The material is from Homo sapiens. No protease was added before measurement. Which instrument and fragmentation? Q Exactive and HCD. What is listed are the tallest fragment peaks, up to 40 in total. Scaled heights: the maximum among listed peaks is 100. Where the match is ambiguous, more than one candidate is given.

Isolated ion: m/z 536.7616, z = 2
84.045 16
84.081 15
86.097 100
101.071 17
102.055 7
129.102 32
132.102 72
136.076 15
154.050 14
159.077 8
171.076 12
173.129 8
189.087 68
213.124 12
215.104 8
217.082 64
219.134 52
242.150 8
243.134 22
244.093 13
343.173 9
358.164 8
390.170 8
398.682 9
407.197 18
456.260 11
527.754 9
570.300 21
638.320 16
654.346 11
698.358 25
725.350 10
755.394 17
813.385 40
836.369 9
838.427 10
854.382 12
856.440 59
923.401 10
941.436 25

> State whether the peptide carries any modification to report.
The answer is no.

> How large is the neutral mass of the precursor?
From (m/z − 1.00728) × 2 we get 1071.509 Da.

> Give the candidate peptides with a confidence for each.
SETTKGSYSL
Probability: 99%

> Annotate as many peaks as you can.
| m/z | ion |
|---|---|
| 86.097 | imm. L/I |
| 132.102 | y1 |
| 189.087 | a2 |
| 217.082 | b2 |
| 856.440 | y8 |
| 219.134 | y2 |
| 755.394 | y7 |
| 84.045 | imm. E-H2O |
| 136.076 | imm. Y |
| 84.081 | imm. K-NH3 |
| 854.382 | b8 |
| 654.346 | y6 |
| 838.427 | y8-H2O |
| 527.754 | precursor-H2O 2+ |
| 102.055 | imm. E |

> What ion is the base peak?
That's imm. L/I at m/z 86.097, in other words the immonium ion of leucine or isoleucine.